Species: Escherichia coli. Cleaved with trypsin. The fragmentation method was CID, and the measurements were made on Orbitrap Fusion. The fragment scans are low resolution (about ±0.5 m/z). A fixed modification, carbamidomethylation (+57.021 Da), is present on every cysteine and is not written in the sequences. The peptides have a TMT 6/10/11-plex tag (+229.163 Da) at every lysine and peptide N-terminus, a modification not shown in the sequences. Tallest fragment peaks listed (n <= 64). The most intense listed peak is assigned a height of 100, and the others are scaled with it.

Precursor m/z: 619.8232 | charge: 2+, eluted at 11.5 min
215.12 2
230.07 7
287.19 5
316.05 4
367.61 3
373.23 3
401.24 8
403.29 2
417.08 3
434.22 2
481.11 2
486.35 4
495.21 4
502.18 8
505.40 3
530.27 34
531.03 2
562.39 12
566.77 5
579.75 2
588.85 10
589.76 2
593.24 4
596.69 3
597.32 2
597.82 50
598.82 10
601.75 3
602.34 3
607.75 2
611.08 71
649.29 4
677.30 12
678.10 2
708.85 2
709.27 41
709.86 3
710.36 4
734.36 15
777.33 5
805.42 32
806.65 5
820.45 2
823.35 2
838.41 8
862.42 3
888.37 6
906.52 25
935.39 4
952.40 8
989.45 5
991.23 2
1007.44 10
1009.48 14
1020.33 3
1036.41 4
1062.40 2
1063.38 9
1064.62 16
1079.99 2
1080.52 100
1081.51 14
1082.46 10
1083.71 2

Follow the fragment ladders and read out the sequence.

The precursor sits at m/z 619.8232 with charge 2+, so the neutral mass is 1237.632 Da.

y series, C-terminal end first, starting from the mass of water plus a proton (19.018):
y? 434.22: +415.20 = a gap of unknown composition
y? 505.40: +71.18 = A
y? 562.39: +56.99 = G
y? 709.27: +146.88 = F
y? 838.41: +129.14 = E
y? 952.40: +113.99 = N
Step from the final y ion to the whole peptide (MH+): 286.24 = G with the terminal +229.16

b series | from N-terminus | start H+ (1.007):
b1 287.19: +286.18 = G with the terminal +229.16
b2 401.24: +114.05 = N
b3 530.27: +129.03 = E
b4 677.30: +147.03 = F
b5 734.36: +57.06 = G
b6 805.42: +71.06 = A
b7 906.52: +101.10 = T
b8 1007.44: +100.92 = T
b9 1064.62: +57.18 = G
From the end of the b ladder to the whole peptide (MH+, less water): 156.01 = R

Result: GNEFGATTGR, 1237.625 Da (calculated).

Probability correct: 0.99
Peak identities: 434.22 = y4, 505.40 = y5 +A, 562.39 = y6 +G, 709.27 = y7 +F, 838.41 = y8 +E, 952.40 = y9 +N, 287.19 = b1 +G, 401.24 = b2 +N, 530.27 = b3 +E, 677.30 = b4 +F, 734.36 = b5 +G, 805.42 = b6 +A, 906.52 = b7 +T, 1007.44 = b8 +T, 1064.62 = b9 +G, 215.12 = y2-NH3, 820.45 = y8-H2O, 935.39 = y9-NH3, 888.37 = b7-H2O, 989.45 = b8-H2O, 373.23 = a2, 502.18 = a3, 649.29 = a4, 611.08 = precursor-H2O^2